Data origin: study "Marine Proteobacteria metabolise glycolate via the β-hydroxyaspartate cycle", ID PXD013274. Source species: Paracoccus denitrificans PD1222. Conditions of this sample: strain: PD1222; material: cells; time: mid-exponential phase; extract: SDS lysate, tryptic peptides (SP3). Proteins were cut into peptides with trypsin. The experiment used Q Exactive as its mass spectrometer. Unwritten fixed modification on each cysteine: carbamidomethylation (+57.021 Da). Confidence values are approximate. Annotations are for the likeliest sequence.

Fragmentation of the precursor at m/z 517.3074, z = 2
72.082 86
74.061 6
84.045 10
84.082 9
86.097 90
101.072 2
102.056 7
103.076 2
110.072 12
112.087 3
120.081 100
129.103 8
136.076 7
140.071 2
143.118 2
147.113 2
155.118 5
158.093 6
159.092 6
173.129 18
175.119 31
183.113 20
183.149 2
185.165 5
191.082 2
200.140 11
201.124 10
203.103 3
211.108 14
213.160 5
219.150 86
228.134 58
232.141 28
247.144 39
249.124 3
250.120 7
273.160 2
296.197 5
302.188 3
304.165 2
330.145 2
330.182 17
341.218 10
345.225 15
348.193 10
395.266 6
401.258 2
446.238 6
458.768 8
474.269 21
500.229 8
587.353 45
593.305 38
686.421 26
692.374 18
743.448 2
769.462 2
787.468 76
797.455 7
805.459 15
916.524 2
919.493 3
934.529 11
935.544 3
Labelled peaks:
175.119	y(1) +R
345.225	y(3) +AV
474.269	y(4) +E
587.353	y(5) +L
686.421	y(6) +V
787.468	y(7) +T
934.529	y(8) +F
247.144	b(2) +VF
348.193	b(3) +T
158.093	y(1)-NH3
769.462	y(7)-H2O
916.524	y(8)-H2O
458.768	y(8)-H2O++
330.182	b(3)-H2O
219.150	a(2)
173.129	int TV-CO
183.113	int TV-H2O
185.165	int VL-CO
201.124	int TV
213.160	int VL
249.124	int FT
72.082	imm(V)
74.061	imm(T)
84.045	imm(E-H2O)
86.097	imm(L/I)
102.056	imm(E)
112.087	imm(R-NH3)
120.081	imm(F)
Candidate: VFTVLEAVR, 99%
Chemical formula: C48H80N12O13 | Calculated mass: 1032.5968 Da | Error: +3.4 ppm | Share of listed intensity explained: 71% | Bonds covered: 7 of 8 | Organism: Paracoccus denitrificans | Observed mass: 1032.600 Da | Order taken from the database: A7-V8
Apparently also in the isolation window: LNLVFVDGR, 2+, precursor 516.80. Ions: b(2) 228.134, y(2) 232.141, b(3) 341.218, y(4) 446.238, y(5) 593.305, y(6) 692.374, y(7) 805.459